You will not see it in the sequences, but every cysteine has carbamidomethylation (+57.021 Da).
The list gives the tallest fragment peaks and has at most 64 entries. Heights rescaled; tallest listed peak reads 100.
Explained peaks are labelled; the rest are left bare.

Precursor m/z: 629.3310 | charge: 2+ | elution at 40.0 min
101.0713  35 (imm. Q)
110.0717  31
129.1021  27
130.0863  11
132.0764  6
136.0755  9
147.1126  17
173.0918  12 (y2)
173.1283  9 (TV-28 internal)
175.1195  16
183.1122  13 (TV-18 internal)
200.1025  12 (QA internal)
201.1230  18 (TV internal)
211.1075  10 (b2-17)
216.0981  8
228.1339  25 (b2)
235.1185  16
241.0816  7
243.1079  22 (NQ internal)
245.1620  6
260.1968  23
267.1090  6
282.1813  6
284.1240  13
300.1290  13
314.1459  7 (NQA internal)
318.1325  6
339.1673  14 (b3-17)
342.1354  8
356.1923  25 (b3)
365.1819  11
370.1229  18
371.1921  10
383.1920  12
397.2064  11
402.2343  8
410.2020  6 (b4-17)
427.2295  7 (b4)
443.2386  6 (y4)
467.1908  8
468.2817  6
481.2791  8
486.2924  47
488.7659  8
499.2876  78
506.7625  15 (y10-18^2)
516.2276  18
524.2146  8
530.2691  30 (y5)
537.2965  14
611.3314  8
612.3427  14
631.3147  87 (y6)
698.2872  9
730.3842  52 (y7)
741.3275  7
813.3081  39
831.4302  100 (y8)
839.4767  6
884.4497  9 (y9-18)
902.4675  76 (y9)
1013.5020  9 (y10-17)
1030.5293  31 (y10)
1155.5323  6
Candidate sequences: {"LNQATVTSNRPG": "very high"}
Formula: C51H88N18O19 | Theoretical neutral mass: 1256.6473 Da | Explained intensity: 52% | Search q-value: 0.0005 | Neutral mass: 1256.647 Da | Peptide ends: one end was not made by the enzyme | Order taken from the database: L1-N2, N9-R10, P11-G12

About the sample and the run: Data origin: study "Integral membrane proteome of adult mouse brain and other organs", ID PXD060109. In terms of species, the sample is from Mus musculus. The sample: genotype: wild type; material: heart; extract: integral membrane fraction (carbonate-extracted); time: adult. Digest: trypsin.